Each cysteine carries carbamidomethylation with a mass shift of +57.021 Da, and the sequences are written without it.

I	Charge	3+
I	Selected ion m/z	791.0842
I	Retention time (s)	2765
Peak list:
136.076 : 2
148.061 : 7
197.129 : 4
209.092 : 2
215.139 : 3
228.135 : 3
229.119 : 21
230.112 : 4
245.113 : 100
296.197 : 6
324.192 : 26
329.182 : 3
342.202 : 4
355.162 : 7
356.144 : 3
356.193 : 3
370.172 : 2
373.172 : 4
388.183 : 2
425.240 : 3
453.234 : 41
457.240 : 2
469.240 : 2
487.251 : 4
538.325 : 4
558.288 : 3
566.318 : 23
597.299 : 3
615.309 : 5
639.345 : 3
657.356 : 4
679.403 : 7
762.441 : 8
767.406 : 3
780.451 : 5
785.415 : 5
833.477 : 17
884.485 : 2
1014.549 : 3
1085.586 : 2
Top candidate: (-17.03)-QIVEILTAYASAVGIGTTQVQPE, 90%
Modifications: cyclisation to pyroglutamate on the N-terminus
Monoisotopic mass: 2370.2319 Da
Precursor error: -0.5 ppm
Matched intensity: 90%
Bonds covered: 10 of 22
Identified fragments: 148.061 y1, 245.113 y2, 373.172 y3, 324.192 b3, 453.234 b4, 566.318 b5, 679.403 b6, 780.451 b7, 1014.549 b9, 1085.586 b10, 355.162 y3-H2O, 356.144 y3-NH3, 762.441 b7-H2O, 833.477 b8-H2O, 197.129 a2, 296.197 a3, 425.240 a4, 538.325 a5, 785.415 p-NH3 3+, 215.139 internal LT, 228.135 internal QV, 229.119 internal VE, 230.112 internal TQ, 329.182 internal TQV, 342.202 internal IVE, 356.193 internal QVQ, 388.183 internal GTTQ, 457.240 internal TQVQ, 136.076 imm(Y)

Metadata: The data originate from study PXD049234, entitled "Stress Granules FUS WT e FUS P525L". Sample: Homo sapiens. Sample details: material: stress granule immunoprecipitate; genotype: FUS P525L; treatment: anti-GFP pull-down (GFP-G3BP1); stress: sodium arsenite 0.5 mM. Enzymatic digestion was performed using trypsin. The instrument was Orbitrap Exploris 480, and the fragmentation method was HCD.